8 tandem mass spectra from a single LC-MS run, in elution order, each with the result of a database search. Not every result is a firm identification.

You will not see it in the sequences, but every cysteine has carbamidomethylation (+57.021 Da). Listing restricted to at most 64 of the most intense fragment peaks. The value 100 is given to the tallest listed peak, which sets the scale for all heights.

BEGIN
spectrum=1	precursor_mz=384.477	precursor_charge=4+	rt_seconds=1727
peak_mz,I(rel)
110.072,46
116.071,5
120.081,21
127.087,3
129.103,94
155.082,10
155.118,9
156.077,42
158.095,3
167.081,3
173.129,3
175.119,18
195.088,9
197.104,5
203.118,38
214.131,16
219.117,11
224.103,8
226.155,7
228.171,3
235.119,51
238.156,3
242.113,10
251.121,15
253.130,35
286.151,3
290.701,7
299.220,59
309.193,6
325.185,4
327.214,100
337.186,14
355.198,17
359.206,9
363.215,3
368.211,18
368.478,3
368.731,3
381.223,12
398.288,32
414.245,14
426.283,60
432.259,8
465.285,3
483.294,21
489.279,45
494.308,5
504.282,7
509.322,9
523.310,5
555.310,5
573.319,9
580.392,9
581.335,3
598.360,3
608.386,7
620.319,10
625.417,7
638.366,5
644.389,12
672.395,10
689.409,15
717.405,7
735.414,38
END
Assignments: 110.072 -> Imm-H, 127.087 -> PG-CO internal, 155.082 -> PG internal, 156.077 -> y1, 197.104 -> b2-NH3, 214.131 -> b2, 224.103 -> PGS-H2O internal, 226.155 -> KP internal, 228.171 -> VK internal, 235.119 -> y2-H2O, 242.113 -> PGS internal, 253.130 -> y2, 299.220 -> a3, 327.214 -> b3, 355.198 -> PGSI internal, 359.206 -> y7-H2O^2, 363.215 -> y3-H2O, 368.211 -> y7^2, 368.478 -> p-CH4SO^4, 368.731 -> p-CH4SO^4 iso1, 381.223 -> y3, 398.288 -> a4, 426.283 -> b4, 432.259 -> y8^2, 483.294 -> PGSIK internal, 494.308 -> y4, 509.322 -> b5-CH4SO, 523.310 -> y10-CH4SO^2, 555.310 -> y10^2, 573.319 -> b5, 581.335 -> y5, 608.386 -> b6-CH4SO, 638.366 -> y6, 717.405 -> y7-H2O, 735.414 -> y7
Call: RGLVM[Oxidation]VKPGSIKPH
Certainty: near certain, 99%
Chemical formula: C68H119N21O17S; Theoretical neutral mass: 1533.8814 Da; From protein: Elongation factor Tu, mitochondrial (TUFM, P49411); Protein's organism: Homo sapiens; Residues the ladder does not order: R1-G2

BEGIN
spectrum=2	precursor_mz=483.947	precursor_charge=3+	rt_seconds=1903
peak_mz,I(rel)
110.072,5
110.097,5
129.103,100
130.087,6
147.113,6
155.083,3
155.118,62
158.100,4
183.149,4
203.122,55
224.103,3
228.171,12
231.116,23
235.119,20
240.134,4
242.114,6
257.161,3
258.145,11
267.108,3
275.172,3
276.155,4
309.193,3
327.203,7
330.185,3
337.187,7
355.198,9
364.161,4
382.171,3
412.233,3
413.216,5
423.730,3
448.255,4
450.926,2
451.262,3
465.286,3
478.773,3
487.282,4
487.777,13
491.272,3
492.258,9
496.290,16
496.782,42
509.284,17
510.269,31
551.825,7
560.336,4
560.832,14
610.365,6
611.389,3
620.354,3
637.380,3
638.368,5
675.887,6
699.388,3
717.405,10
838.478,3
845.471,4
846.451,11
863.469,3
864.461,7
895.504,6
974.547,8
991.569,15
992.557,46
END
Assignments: 110.072 -> Imm-H, 129.103 -> y1-H2O, 130.087 -> y1-NH3, 147.113 -> y1, 155.083 -> PG internal, 203.122 -> a2, 224.103 -> PGS-H2O internal, 228.171 -> VK internal, 231.116 -> b2, 235.119 -> PH internal, 242.114 -> PGS internal, 258.145 -> y2-H2O, 267.108 -> HQ[Deamidated] internal, 276.155 -> y2, 330.185 -> b3, 355.198 -> PGSI internal, 364.161 -> PHQ[Deamidated] internal, 413.216 -> y3, 448.255 -> y8^2, 450.926 -> y12^3, 451.262 -> y12^3 iso1, 487.777 -> y9-H2O^2, 492.258 -> y4-H2O, 496.782 -> y9^2, 510.269 -> y4, 551.825 -> y10-H2O^2, 560.832 -> y10^2, 610.365 -> y11^2, 638.368 -> y5, 675.887 -> y12^2, 699.388 -> b7, 838.478 -> y7, 895.504 -> y8, 974.547 -> y9-H2O, 992.557 -> y9
Call: VMVKPGSIKPHQ[Deamidated]K
Certainty: near certain, 99%
Chemical formula: C65H112N18O17S; Theoretical neutral mass: 1448.8174 Da; From protein: Elongation factor Tu, mitochondrial (TUFM, P49411); Protein's organism: Homo sapiens; Residues the ladder does not order: none

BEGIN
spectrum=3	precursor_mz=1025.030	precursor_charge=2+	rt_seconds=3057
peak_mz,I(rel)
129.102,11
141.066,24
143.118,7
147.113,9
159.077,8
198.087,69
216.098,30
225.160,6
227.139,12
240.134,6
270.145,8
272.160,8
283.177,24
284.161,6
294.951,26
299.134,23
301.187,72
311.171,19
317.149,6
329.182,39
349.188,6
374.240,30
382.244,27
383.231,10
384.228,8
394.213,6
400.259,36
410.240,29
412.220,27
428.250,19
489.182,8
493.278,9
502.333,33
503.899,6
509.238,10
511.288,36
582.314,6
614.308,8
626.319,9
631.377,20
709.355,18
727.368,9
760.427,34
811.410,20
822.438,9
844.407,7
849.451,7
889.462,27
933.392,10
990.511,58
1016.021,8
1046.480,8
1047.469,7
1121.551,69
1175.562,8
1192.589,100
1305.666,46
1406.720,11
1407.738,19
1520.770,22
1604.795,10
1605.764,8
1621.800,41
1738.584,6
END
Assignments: 129.102 -> y1-H2O, 141.066 -> b2-H2O, 147.113 -> y1, 159.077 -> b2, 198.087 -> b3-H2O, 216.098 -> b3, 272.160 -> TGL internal, 301.187 -> a4, 311.171 -> b4-H2O, 329.182 -> b4, 374.240 -> y3, 400.259 -> a5, 410.240 -> b5-H2O, 428.250 -> b5, 489.182 -> TEEE internal, 502.333 -> y4, 511.288 -> b6-H2O, 626.319 -> b7-NH3, 631.377 -> y5, 727.368 -> b8-NH3, 760.427 -> y6, 811.410 -> y14^2, 889.462 -> y7, 990.511 -> y8, 1016.021 -> p-H2O^2, 1121.551 -> y9, 1175.562 -> y10-NH3, 1192.589 -> y10, 1305.666 -> y11, 1406.720 -> y12, 1520.770 -> y13, 1604.795 -> y14-NH3, 1621.800 -> y14
Call: GTGLVTNTLAMTEEEKNIK
Certainty: near certain, 99%
Chemical formula: C86H149N23O32S; Theoretical neutral mass: 2048.0460 Da; From protein: Elongation factor Tu, mitochondrial (TUFM, P49411); Protein's organism: Homo sapiens; Residues the ladder does not order: G1-T2, N17-I18

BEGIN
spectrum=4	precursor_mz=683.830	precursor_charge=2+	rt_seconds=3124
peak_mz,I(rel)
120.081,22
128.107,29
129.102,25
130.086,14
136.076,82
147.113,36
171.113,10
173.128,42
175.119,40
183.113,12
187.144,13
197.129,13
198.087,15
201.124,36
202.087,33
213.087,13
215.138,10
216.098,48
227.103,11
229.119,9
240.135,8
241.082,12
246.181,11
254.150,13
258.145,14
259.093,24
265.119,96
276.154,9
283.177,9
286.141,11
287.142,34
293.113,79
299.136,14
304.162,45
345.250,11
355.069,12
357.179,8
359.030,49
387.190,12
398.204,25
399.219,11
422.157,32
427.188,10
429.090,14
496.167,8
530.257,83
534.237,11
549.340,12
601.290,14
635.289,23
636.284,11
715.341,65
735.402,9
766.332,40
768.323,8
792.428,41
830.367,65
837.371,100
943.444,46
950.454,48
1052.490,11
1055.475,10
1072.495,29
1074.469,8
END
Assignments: 129.102 -> y1-H2O, 130.086 -> y1-NH3, 147.113 -> y1, 173.128 -> a2, 183.113 -> b2-H2O, 201.124 -> b2, 258.145 -> y2-H2O, 276.154 -> y2, 387.190 -> y3-H2O, 398.204 -> b4-H2O, 534.237 -> y4, 635.289 -> y5, 766.332 -> y6, 837.371 -> y7, 943.444 -> b9-H2O, 950.454 -> y8, 1072.495 -> b10-H2O
Call: VTNTLAMTEEEK selected as M+1
Certainty: very likely, 90%
Chemical formula: C56H96N14O23S; Theoretical neutral mass: 1364.6493 Da; From protein: Elongation factor Tu, mitochondrial (TUFM, P49411); Protein's organism: Homo sapiens; Residues the ladder does not order: V1-T2, N3-T4

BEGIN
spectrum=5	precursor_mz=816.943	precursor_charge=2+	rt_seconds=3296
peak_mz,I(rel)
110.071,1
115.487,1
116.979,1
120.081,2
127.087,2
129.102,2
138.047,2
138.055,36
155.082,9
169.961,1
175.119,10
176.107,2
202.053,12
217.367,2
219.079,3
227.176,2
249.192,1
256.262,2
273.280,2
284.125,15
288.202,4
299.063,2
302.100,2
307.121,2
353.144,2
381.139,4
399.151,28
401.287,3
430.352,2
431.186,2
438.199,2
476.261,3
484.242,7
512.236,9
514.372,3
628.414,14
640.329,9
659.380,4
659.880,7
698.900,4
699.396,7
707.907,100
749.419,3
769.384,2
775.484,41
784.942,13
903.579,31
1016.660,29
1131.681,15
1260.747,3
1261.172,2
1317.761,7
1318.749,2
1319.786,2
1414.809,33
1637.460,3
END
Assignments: 120.081 -> Imm-F, 155.082 -> b2-CH4SO, 175.119 -> y1, 219.079 -> b2, 227.176 -> LI internal, 284.125 -> PGE internal, 288.202 -> y2, 302.100 -> GED internal, 399.151 -> PGED internal, 401.287 -> y3, 438.199 -> b5-CH4SO, 512.236 -> PGEDL internal, 514.372 -> y4, 628.414 -> y5, 640.329 -> PGEDLK internal, 659.380 -> y11^2, 698.900 -> y12-H2O^2, 699.396 -> y12-NH3^2, 707.907 -> y12^2, 775.484 -> y6, 784.942 -> p-CH4SO^2, 903.579 -> y7, 1016.660 -> y8, 1131.681 -> y9, 1317.761 -> y11, 1414.809 -> y12
Call: AM[Oxidation]PGEDLKFNLILR
Certainty: near certain, 99%
Chemical formula: C73H121N19O21S; Theoretical neutral mass: 1631.8705 Da; From protein: Elongation factor Tu, mitochondrial (TUFM, P49411); Protein's organism: Homo sapiens; Residues the ladder does not order: A1-M2, G4-E5

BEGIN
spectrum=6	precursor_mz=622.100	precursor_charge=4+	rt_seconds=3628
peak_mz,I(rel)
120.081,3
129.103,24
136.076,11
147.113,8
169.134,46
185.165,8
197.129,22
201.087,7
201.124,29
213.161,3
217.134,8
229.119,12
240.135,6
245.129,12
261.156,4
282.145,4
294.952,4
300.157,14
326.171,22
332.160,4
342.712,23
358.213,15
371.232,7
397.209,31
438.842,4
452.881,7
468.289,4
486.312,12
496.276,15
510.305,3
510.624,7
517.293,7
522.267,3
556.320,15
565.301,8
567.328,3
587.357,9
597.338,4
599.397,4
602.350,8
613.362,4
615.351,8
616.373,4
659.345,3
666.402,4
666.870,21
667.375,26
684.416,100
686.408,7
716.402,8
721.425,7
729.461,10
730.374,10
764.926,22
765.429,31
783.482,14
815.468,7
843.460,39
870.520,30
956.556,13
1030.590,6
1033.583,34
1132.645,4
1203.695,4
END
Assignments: 120.081 -> Imm-F, 136.076 -> Imm-Y, 201.124 -> a2, 229.119 -> b2, 565.301 -> b5-H2O, 567.328 -> y11^2, 667.375 -> y13^2, 730.374 -> b6, 765.429 -> y15^2, 815.468 -> a7, 843.460 -> b7, 956.556 -> b8
Call: DLEKPFLLPVEAVYSVPGRGTVV
Certainty: toss-up, 60%

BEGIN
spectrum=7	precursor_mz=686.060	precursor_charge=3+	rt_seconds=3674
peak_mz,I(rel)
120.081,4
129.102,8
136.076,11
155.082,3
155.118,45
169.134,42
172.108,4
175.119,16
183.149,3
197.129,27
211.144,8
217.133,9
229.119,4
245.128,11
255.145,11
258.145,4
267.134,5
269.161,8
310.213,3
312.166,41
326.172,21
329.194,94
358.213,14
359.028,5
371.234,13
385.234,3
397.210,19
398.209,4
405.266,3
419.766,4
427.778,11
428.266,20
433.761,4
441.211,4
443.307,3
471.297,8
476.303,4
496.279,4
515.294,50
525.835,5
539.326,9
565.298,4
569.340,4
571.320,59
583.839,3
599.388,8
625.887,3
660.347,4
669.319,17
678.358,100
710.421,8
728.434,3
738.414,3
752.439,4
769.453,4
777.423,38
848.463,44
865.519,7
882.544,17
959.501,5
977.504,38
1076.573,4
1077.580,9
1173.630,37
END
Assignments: 120.081 -> Imm-F, 136.076 -> Imm-Y, 155.082 -> PG internal, 169.134 -> PV-CO internal, 175.119 -> y1, 183.149 -> LP-CO internal, 197.129 -> PV internal, 211.144 -> LP internal, 217.133 -> PF-CO internal, 229.119 -> VE internal, 245.128 -> PF internal, 258.145 -> EK internal, 267.134 -> b2-H2O, 310.213 -> LPV internal, 312.166 -> y3-NH3, 326.172 -> PVE internal, 329.194 -> y3, 358.213 -> PFL internal, 397.210 -> PVEA internal, 428.266 -> y4, 471.297 -> PFLL internal, 496.279 -> PVEAV internal, 515.294 -> y5, 660.347 -> y6-H2O, 678.358 -> y6, 752.439 -> b6-H2O, 777.423 -> y7, 848.463 -> y8, 865.519 -> b7-H2O, 959.501 -> y9-H2O, 977.504 -> y9, 1076.573 -> y10, 1173.630 -> y11
Call: [Acetyl]-LEKPFLLPVEAVYSVPGR
Certainty: very likely, 90%
Chemical formula: C98H154N22O26; Theoretical neutral mass: 2055.1405 Da; From protein: Elongation factor Tu, mitochondrial (TUFM, P49411); Protein's organism: Homo sapiens; Residues the ladder does not order: L1-L7, P16-G17

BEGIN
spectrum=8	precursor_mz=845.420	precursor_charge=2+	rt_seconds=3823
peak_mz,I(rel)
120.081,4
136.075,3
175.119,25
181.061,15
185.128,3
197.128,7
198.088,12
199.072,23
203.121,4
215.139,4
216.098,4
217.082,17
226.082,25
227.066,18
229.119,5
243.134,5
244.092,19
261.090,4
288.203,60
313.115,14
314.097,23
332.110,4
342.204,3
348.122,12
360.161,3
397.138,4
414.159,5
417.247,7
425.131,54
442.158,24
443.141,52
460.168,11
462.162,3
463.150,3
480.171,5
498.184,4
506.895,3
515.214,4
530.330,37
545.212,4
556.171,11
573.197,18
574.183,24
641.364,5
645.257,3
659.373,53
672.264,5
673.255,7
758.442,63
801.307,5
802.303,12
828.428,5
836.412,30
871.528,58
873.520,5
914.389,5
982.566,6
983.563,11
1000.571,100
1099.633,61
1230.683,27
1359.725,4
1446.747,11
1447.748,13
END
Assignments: 175.119 -> y1, 199.072 -> SE-H2O internal, 215.139 -> EL-CO internal, 216.098 -> a2, 217.082 -> SE internal, 226.082 -> b2-H2O, 227.066 -> b2-NH3, 229.119 -> VE internal, 243.134 -> EL internal, 244.092 -> b2, 261.090 -> EM internal, 288.203 -> y2, 313.115 -> b3-H2O, 314.097 -> b3-NH3, 332.110 -> DSE internal, 342.204 -> VEL internal, 348.122 -> SEM internal, 360.161 -> EMV internal, 417.247 -> y3, 442.158 -> b4-H2O, 443.141 -> b4-NH3, 460.168 -> b4, 463.150 -> DSEM internal, 530.330 -> y4, 573.197 -> b5-H2O, 574.183 -> b5-NH3, 641.364 -> y5-H2O, 659.373 -> y5, 672.264 -> b6-H2O, 673.255 -> b6-NH3, 758.442 -> y6, 801.307 -> b7-H2O, 802.303 -> b7-NH3, 836.412 -> p-H2O^2, 871.528 -> y7, 914.389 -> b8-H2O, 982.566 -> y8-H2O, 1000.571 -> y8, 1099.633 -> y9, 1230.683 -> y10, 1359.725 -> y11, 1446.747 -> y12, 1447.748 -> y12 iso1
Call: QDSEMVELVELEIR
Certainty: near certain, 99%
Chemical formula: C71H120N18O27S; Theoretical neutral mass: 1688.8291 Da; From protein: Elongation factor Tu, mitochondrial (TUFM, P49411); Protein's organism: Homo sapiens; Residues the ladder does not order: Q1-D2

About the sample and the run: The sample was prepared from Homo sapiens. The method of fragmentation was HCD.